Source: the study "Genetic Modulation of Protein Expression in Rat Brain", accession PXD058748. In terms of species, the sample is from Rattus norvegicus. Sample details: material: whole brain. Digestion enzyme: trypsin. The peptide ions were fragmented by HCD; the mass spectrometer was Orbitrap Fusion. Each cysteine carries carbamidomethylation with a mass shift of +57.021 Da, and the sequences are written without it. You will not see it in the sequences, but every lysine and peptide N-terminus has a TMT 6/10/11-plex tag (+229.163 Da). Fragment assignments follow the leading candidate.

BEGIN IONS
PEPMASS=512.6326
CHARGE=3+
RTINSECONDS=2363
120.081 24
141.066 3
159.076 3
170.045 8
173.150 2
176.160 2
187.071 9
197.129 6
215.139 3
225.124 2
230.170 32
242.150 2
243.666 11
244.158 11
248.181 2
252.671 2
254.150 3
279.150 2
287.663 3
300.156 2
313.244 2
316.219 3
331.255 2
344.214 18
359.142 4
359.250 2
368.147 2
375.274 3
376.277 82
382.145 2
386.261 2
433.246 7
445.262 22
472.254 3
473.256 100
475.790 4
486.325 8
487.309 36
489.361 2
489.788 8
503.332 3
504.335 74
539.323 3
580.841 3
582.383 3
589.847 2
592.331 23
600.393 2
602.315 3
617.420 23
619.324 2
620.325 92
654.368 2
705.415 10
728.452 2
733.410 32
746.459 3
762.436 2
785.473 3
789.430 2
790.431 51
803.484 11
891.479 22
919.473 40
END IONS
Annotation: 376.277 y(1), 504.335 y(2), 252.671 y(2)^2, 617.420 y(3), 746.459 y(4), 803.484 y(5), 344.214 b(1), 473.256 b(2), 620.325 b(3), 733.410 b(4), 790.431 b(5), 919.473 b(6), 359.250 y(1)-NH3, 486.325 y(2)-H2O, 487.309 y(2)-NH3, 244.158 y(2)-NH3^2, 600.393 y(3)-NH3, 728.452 y(4)-H2O, 785.473 y(5)-H2O, 602.315 b(3)-H2O, 316.219 a(1), 445.262 a(2), 592.331 a(3), 705.415 a(4), 762.436 a(5), 891.479 a(6), 159.076 internal-GE-CO, 187.071 internal-GE, 242.150 internal-LQ, 300.156 internal-LGE, 120.081 imm(F), 230.170 cleaved tag
Suggested sequence: NEFLGELQK
Estimated probability: 0.99
PTMs: only the fixed ones; Theoretical neutral mass: 1534.8761 Da; Explained intensity: 88%; Precursor neutral mass: 1534.876 Da; Order taken from the database: none